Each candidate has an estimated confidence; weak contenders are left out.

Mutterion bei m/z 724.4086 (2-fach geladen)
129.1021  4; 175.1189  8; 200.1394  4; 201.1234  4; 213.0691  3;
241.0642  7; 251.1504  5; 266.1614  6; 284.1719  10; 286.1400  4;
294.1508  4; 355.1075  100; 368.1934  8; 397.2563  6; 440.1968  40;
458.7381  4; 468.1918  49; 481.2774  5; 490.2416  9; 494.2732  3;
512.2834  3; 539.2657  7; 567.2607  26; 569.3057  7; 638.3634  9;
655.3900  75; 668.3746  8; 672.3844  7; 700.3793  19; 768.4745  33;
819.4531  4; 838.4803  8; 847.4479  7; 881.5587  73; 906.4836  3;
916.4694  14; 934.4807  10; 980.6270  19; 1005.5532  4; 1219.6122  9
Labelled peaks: b3 at 355.1075 | y6 at 655.3900 | y8 at 881.5587 | b4 at 468.1918 | a4 at 440.1968 | y7 at 768.4745 | b5 at 567.2607 | y9 at 980.6270 | y6-NH3 at 638.3634 | int(PAAQ) at 368.1934 | y1 at 175.1189 | a5 at 539.2657 | b2 at 241.0642 | int(PAAQI) at 481.2774 | a2 at 213.0691
Top hit: C(pyrocam)PNLVLLPAAQIR
Conf.: fair, 75%

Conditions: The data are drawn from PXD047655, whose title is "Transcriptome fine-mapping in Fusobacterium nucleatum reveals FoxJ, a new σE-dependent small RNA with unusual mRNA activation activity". Sample species: Fusobacterium nucleatum subsp. nucleatum ATCC 23726. Sample details: strain: ATCC 23726; material: cells; genome: NZ_CP028109.1. The proteins were cleaved with trypsin. Spectra were recorded on Orbitrap Fusion using HCD fragmentation.